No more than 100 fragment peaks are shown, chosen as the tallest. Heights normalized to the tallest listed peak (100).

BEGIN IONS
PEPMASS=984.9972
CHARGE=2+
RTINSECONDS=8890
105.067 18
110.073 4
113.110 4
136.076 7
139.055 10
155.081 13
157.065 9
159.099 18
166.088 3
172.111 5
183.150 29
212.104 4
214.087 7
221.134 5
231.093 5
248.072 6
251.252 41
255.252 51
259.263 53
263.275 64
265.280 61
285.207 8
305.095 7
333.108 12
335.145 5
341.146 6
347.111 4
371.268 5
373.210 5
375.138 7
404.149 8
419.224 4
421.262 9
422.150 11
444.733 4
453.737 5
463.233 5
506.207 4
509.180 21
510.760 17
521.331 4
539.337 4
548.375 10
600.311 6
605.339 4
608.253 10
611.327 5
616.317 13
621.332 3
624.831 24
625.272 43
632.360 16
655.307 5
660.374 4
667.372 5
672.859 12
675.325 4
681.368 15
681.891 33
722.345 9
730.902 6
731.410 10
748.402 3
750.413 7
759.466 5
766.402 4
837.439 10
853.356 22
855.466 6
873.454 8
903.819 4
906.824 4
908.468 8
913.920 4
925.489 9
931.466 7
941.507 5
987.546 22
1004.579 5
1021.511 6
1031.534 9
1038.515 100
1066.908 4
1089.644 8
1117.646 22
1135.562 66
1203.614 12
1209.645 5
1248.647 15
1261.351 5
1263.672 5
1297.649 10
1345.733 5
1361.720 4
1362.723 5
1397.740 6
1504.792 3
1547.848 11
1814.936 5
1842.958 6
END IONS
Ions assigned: 422.150 is y3, 509.180 is y4, 608.253 is y5, 931.466 is y8, 750.413 is b4, 837.439 is b5, 1038.515 is b7, 1135.562 is b8, 1248.647 is b9, 1361.720 is b10, 1547.848 is b12, 1021.511 is b7-NH3, 1362.723 is b10 iso1
Plausible peptides:
#1 [TMTpro]-FSPNSSNPIIVSC[Carbamidomethyl]GW, 99%
Molecular formula: C82[13C]7H134N20[15N]2O26S | Precursor mass error: +3.2 ppm | Share of listed intensity explained: 22% | Bonds covered: 8 of 14 | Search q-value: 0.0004 | Measured neutral mass: 1967.980 Da | Termini: one end was not made by the enzyme

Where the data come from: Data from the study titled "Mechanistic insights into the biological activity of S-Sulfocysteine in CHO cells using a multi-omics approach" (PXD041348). The analysed material came from Cricetulus griseus. Recorded for this sample: run type: fraction series; strain: CHO-K1 GS; material: cells; extract: tryptic peptides, high pH reversed-phase fraction; fraction: fraction 4. The protein sample was treated with trypsin for digestion. Instrument used: timsTOF Pro.